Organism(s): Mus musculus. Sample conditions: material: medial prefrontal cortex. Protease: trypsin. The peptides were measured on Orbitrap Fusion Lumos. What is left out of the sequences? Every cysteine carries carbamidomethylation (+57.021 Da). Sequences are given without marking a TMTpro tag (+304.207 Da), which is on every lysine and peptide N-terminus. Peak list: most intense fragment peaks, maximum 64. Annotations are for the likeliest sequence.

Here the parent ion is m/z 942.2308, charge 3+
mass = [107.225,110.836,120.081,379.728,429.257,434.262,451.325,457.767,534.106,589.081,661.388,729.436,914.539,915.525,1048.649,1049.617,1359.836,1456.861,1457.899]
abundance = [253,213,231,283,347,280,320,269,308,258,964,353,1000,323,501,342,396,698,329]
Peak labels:
  434.262 b1+
  661.388 b4+
  914.539 b7+
  1048.649 y9+
  1359.836 y12+
  1456.861 y13+
What it could be:
1) EVAGPVGLVLEPPTLPLHQALTLR | low
Precursor neutral mass: 2823.671 Da